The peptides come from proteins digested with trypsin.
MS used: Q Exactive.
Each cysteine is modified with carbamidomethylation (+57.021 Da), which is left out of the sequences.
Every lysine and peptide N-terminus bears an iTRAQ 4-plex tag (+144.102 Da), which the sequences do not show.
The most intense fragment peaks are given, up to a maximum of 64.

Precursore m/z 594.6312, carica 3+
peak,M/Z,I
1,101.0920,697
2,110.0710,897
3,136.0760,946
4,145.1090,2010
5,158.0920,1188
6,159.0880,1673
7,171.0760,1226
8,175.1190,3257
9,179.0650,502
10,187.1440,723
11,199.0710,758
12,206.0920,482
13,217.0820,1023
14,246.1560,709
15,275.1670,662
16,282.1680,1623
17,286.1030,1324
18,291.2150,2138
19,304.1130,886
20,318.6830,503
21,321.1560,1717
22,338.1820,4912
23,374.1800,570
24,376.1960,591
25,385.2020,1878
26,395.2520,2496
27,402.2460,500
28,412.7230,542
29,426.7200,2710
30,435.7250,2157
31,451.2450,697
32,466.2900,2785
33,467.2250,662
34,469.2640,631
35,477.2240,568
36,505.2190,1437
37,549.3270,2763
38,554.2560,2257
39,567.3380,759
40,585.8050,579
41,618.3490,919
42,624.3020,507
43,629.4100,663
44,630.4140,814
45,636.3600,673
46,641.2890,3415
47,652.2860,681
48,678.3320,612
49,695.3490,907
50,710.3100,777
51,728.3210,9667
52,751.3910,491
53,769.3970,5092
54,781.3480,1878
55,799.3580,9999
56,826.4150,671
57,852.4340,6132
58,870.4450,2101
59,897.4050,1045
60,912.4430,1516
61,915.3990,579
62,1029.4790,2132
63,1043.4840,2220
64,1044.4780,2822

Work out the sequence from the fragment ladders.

Precursor m/z = 594.6312, charge = 3+, neutral mass = 1780.872 Da.

For the y series, read from the C-terminus and start from water plus a proton (19.018):
y1 175.1190: +156.1012 = R
y2 338.1820: +163.0630 = Y
y3 467.2250: +129.0430 = E
y4 554.2560: +87.0310 = S
y5 641.2890: +87.0330 = S
y6 728.3210: +87.0320 = S
y7 799.3580: +71.0370 = A
y8 912.4430: +113.0850 = L/I
Last y ion to MH+: 869.44 = an open gap

Take a proton (1.007) as the start and read the b series from the N-terminus:
b1 282.1680: +281.1607 = H with the terminal +144.10
b2 395.2520: +113.0840 = L/I
b3 466.2900: +71.0380 = A
b4 567.3380: +101.0480 = T
b6 769.3970: +202.0590 = maybe A + M, or D + S; order not shown
b7 870.4450: +101.0480 = T

The steps fix HLAT<gap 202.0590>TLASSSEYR, where a mass stands for residues that they leave open. L is written for L/I.

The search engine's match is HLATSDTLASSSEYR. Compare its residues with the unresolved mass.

202.0590 Da is SD, whose residues add up to 202.059.
Peptide mass: 1780.871 Da (calculated).

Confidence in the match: confident, 99%
Fragment ions:
799.36,y7
728.32,y6
852.43,b7-H2O
769.40,b6
338.18,y2
641.29,y5
175.12,y1
466.29,b3
549.33,b4-H2O
426.72,b7-H2O^2+
395.25,b2
554.26,y4
435.73,b7^2+
870.45,b7
145.11,tag ion
385.20,b6^2+
781.35,y7-H2O
321.16,y2-NH3
282.17,b1
912.44,y8
286.10,int TSD-H2O
158.09,y1-NH3
217.08,int DT
136.08,Y immonium
110.07,H immonium
304.11,int TSD
710.31,y6-H2O
567.34,b4
199.07,int DT-H2O
636.36,b5-H2O
275.17,b4-H2O^2+
467.23,y3
376.20,b6-H2O^2+
318.68,b5-H2O^2+
751.39,b6-H2O